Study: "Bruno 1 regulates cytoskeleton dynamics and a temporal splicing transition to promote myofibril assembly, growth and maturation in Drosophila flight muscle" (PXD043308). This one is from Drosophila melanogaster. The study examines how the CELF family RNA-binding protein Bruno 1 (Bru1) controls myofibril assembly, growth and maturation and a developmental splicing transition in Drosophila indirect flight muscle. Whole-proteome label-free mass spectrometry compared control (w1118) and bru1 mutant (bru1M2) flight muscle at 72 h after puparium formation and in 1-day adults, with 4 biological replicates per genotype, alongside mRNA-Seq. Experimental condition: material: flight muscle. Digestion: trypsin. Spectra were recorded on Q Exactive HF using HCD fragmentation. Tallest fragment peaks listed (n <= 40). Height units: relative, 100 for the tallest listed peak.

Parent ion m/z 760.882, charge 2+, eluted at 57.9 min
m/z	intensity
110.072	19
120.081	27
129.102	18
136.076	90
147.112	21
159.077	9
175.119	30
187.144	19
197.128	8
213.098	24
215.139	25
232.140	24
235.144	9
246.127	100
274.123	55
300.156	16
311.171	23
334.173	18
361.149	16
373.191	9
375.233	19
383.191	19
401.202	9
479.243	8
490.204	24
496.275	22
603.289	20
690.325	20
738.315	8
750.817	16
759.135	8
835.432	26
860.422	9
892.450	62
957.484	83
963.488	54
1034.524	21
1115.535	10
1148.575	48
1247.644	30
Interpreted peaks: 120.081 -> imm. F | 175.119 -> y1 | 246.127 -> a2 | 274.123 -> b2 | 373.191 -> b3 | 375.233 -> y3 | 835.432 -> y7 | 892.450 -> y8 | 963.488 -> y9 | 1034.524 -> y10 | 1148.575 -> y11 | 1247.644 -> y12
Hits:
  C[Carbamidomethyl]IVNAAGPFTDSIR [0.99]
Modified residues: carbamidomethylation on C1 | Explained intensity: 45% | Backbone bonds with an ion: 8 of 13